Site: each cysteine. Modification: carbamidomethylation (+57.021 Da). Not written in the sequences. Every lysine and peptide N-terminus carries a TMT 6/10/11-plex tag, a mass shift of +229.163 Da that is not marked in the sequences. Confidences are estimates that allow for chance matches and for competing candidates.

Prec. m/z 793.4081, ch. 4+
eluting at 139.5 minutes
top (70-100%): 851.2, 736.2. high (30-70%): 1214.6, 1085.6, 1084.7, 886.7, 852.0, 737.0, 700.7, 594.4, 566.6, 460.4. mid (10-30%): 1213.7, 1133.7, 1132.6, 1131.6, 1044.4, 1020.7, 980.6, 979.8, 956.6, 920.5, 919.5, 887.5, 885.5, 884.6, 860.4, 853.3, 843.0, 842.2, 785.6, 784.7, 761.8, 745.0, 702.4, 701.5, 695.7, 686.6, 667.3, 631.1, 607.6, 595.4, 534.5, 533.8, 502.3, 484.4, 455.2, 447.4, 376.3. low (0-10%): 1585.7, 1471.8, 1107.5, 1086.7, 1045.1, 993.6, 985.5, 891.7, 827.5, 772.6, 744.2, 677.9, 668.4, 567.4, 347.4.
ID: VWGNVVTVEWADPVEEPDPEVM[Oxidation]AK (very strong)
Modifications: oxidation on M22
Chemical formula: C138[13C]8H222N30[15N]2O44S
Calculated monoisotopic mass: 3169.6047 Da
Precursor error: -0.5 ppm
Protein match: Heterogeneous nuclear ribonucleoprotein R (HNRNPR, O43390)
Taxon: Homo sapiens
Fragment ions:
mz,ion
347.4,y4++
376.3,y1
447.4,y2
460.4,y6++
566.6,y8++
594.4,y3
595.4,y3 M+1
700.7,b10++
745.0,y11++
785.6,b5
842.2,b13++ or y13-H2O++
851.2,y13++
884.6,b6
886.7,y14++
891.7,b14++
919.5,y6
920.5,y6 M+1
979.8,y15++
985.5,b7
1020.7,b16++
1044.4,y16++
1084.7,b8
1131.6,y8
1213.7,b9
1585.7,y12 or b12

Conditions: Sample species: Homo sapiens. The enzyme used for digestion was trypsin. MS/MS on Orbitrap Fusion Lumos, fragmentation by CID. Expect fragment mass errors of up to 0.5 m/z.